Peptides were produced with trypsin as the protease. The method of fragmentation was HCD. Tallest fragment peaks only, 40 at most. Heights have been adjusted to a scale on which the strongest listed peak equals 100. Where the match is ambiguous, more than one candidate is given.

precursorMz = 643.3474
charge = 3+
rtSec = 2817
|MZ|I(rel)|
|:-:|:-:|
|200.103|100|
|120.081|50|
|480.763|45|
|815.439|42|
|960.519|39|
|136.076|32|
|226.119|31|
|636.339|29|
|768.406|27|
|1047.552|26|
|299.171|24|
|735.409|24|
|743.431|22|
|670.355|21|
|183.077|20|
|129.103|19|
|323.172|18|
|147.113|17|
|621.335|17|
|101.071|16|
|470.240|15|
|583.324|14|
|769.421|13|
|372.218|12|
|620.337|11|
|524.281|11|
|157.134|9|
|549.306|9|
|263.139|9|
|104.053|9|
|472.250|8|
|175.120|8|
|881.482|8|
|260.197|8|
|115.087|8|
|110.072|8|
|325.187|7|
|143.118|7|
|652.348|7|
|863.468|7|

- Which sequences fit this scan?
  {"AQVPPQFISPQVSASMLK": "99%"}

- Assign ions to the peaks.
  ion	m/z
imm(Q)	101.071
imm(M)	104.053
imm(F)	120.081
y1-H2O	129.103
y1	147.113
b2-NH3	183.077
b2	200.103
PQ internal	226.119
y2	260.197
b3	299.171
PPQ internal	323.172
QVP internal	325.187
PPQF internal	470.240
y9-NH3^2	472.250
y9^2	480.763
y10^2	524.281
y5	549.306
PPQFI internal	583.324
b6	621.335
y6	636.339
PPQFIS internal	670.355
y7	735.409
b7	768.406
y15^2	815.439
y8	863.468
b8	881.482
y9	960.519
y10	1047.552

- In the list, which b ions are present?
  b2, b3, b6, b7 and b8.

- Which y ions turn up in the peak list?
  y1, y2, y5, y6, y7, y8, y9, y10 and y15.

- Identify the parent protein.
  Trinucleotide repeat-containing gene 6B protein (TNRC6B, Q9UPQ9), residues 1226 to 1243.